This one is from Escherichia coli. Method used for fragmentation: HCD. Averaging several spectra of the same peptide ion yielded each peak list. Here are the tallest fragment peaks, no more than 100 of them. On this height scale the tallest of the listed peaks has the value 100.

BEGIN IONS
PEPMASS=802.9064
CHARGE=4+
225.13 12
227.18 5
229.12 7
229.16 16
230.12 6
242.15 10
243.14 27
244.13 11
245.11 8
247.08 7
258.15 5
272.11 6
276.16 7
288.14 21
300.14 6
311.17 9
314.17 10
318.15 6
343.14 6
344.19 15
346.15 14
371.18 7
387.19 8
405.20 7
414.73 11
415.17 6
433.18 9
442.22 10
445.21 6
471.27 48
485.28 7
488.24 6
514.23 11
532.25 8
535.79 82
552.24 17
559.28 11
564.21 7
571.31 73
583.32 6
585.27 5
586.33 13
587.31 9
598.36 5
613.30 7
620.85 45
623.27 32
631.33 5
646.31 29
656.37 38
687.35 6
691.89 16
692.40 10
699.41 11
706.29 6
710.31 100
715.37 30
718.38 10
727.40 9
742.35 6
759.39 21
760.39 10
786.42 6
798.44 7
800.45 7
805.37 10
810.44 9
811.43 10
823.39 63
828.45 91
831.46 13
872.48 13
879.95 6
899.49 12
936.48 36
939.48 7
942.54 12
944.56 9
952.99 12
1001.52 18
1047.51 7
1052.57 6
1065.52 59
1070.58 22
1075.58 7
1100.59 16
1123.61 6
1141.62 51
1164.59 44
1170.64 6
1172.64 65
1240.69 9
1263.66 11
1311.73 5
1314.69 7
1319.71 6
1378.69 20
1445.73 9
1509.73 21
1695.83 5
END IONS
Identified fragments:
y_2 276.16
y_3 405.20
y_4 552.24
y_5 623.27
y_6 710.31
y_7 823.39
y_8 936.48
y_9 1065.52
y_10 1164.59
y_11 1263.66
y_12 1378.69
y_13 1509.73
y_15 1695.83
b_2 243.14
b_3 344.19
b_5 587.31
b_6 715.37
b_7 828.45
b_7^2+ 414.73
b_8^2+ 471.27
b_9 1070.58
b_9^2+ 535.79
b_10 1141.62
b_10^2+ 571.31
b_11 1240.69
b_11^2+ 620.85
b_12 1311.73
b_12^2+ 656.37
b_13^2+ 691.89
y_2-18 258.15
y_3-18 387.19
y_4-64 488.24
y_5-64 559.28
y_6-64 646.31
y_7-64 759.39
y_8-64 872.48
y_9-64 1001.52
y_9-18 1047.51
y_10-64 1100.59
y_12-64 1314.69
y_13-64 1445.73
b_2-18 225.13
b_7-18 810.44
b_7-17 811.43
b_9-18 1052.57
b_10-18 1123.61
a_7 800.45
internal II 227.18
internal VE 229.12
internal QI 242.15
internal KD 244.13
internal MD 247.08
internal MSV-18 300.14
internal IEA 314.17
internal MSV 318.15
internal VMD 346.15
internal SVMD 433.18
internal VMDV 445.21
internal KDQI 485.28
b_13^2+ iso1 692.40
y_7-64 iso1 760.39
Matches:
1. (+42.01)-SITKDQIIEAVAAMSVMDVVELISAM(+15.99)EEK, high
Mods: acetylation on the N-terminus and oxidation on M26
Share of listed intensity explained: 77%
Bonds covered: 24 of 28
Protein match: Large ribosomal subunit protein bL12 (rplL, P0A7K2)
Location: 2-30
Organism: Escherichia coli
Stretches of unproven order: S1-I2, K4-D5, S15-V16, E28-K29